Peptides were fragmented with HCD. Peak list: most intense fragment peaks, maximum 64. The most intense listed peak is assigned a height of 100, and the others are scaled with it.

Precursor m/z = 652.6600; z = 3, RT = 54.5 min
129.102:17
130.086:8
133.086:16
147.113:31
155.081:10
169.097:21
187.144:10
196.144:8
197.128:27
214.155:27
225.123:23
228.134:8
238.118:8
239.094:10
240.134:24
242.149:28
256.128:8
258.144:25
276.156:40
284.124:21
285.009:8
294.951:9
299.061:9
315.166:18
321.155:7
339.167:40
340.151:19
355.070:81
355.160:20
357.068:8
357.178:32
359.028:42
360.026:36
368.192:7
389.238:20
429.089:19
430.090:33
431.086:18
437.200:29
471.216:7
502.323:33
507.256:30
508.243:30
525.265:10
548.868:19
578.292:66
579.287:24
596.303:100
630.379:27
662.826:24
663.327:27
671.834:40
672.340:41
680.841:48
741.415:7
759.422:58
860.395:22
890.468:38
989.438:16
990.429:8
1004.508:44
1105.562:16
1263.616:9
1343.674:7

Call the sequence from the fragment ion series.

The precursor ion (m/z 652.6600, charge 3+) has a neutral mass of 1954.958 Da.

Reading the y ions from the C-terminus, with water plus a proton (19.018) as the start:
y1 147.113: +128.095 = K
y2 276.156: +129.043 = E
y3 389.238: +113.082 = L/I
y4 502.323: +113.085 = L/I
y5 630.379: +128.056 = Q
y6 759.422: +129.043 = E
y7 890.468: +131.046 = M
y8 1004.508: +114.040 = N
y9 1105.562: +101.054 = T
y11 1263.616: +158.054 = a mass that would fit A + S, or G + T
Between the last y ion and the whole peptide (MH+): 692.35 = a gap, not read here

b ladder (N-terminus first), start = proton (1.007):
b2 242.149: +241.142 = a mass that would fit L/I + Q
b3 357.178: +115.029 = D
b5 525.265: +168.087 = a mass that would fit A + P
b6 596.303: +71.038 = A

Joining the ladders at b 596.303 and y 1263.616: 97.05 = P

Putting the steps together: [241.142 Da]D[168.087 Da]AP[158.054 Da]TNMEQLLEK. This is not a full sequence. L = Leu or Ile.

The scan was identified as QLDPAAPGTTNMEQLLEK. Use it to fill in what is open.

QL weighs 241.143, for the gap of 241.142.
PA weighs 168.090, for the gap of 168.087.
GT weighs 158.069, for the gap of 158.054.
Whole peptide: calculated 1954.967 Da, measured 1954.958.

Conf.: 99%
Peak labels:
y1-H2O 129.10
y1-NH3 130.09
y1 147.11
int PG 155.08
int PA 169.10
a2 214.16
b2-NH3 225.12
int PGT-H2O 238.12
int PAA 240.13
b2 242.15
int PGT 256.13
y2-H2O 258.14
y2 276.16
int DPA 284.12
b3-H2O 339.17
b3-NH3 340.15
int DPAA 355.16
b3 357.18
y3 389.24
b4-NH3 437.20
int PGTTN 471.22
y4 502.32
b5-H2O 507.26
b5-NH3 508.24
b5 525.27
b6-H2O 578.29
b6 596.30
y5 630.38
y12-H2O^2+ 671.83
y12-H2O^2+ isotope 672.34
y12^2+ 680.84
y6-H2O 741.42
y6 759.42
y7 890.47
y8 1004.51
y9 1105.56
y11 1263.62